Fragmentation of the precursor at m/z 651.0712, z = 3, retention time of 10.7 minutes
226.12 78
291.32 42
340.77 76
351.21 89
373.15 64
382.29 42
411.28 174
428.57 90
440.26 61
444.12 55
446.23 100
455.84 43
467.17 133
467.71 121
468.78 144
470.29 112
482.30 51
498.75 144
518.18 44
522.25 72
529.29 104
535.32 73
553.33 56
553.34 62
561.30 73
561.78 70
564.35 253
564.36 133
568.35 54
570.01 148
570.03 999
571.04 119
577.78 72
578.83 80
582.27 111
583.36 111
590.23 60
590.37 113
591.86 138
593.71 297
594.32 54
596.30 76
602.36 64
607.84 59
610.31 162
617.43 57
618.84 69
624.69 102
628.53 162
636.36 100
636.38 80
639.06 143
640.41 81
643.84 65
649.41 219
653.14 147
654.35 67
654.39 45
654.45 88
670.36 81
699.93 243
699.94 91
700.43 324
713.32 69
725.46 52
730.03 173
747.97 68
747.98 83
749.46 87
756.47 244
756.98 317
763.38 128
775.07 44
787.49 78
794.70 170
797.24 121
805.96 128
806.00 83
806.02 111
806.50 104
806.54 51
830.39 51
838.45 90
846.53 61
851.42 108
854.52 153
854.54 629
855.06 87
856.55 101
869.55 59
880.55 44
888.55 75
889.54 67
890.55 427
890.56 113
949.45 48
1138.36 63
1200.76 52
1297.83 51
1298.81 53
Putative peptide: ATAPVLTPAKITGKGKKRN (almost certain, 99%)
Molecular formula: C86H155N27O24; Precursor error: +9.2 ppm; Intensity explained: 38%; Cleavages seen: 10 of 18; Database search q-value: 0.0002; Protein: Dolichyl-diphosphooligosaccharide--protein glycosyltransferase subunit KCP2 (Krtcap2, Q5RL79); Organism: Mus musculus; Order taken from the database: A1-T2, A9-I11, G13-K14, G15-N19
Fragment assignments:
| m/z | ion |
|---|---|
| 602.36 | y5 |
| 787.49 | y7 +GK |
| 888.55 | y8 +T |
| 1200.76 | y11 +AKI |
| 1297.83 | y12 +P |
| 649.41 | y12^2+ |
| 699.93 | y13^2+ +T |
| 756.47 | y14^2+ +L |
| 806.00 | y15^2+ +V |
| 854.54 | y16^2+ +P |
| 570.03 | y16^3+ |
| 593.71 | y17^3+ +A |
| 440.26 | b5 |
| 553.33 | b6 +L |
| 654.39 | b7 +T |
| 591.86 | y11-H2O^2+ |
| 640.41 | y12-H2O^2+ |
| 747.97 | y14-NH3^2+ |
| 226.12 | b3-H2O |
| 535.32 | b6-H2O |
| 636.36 | b7-H2O |
| 700.43 | y13^2+ 13C |
| 756.98 | y14^2+ 13C |
| 806.50 | y15^2+ 13C |

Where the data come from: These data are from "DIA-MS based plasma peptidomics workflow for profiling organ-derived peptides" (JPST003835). The material is from Mus musculus. Experimental condition: material: liver; extract: endogenous peptide extract. The workflow contained no protease digestion step. Acquisition was done on timsTOF HT.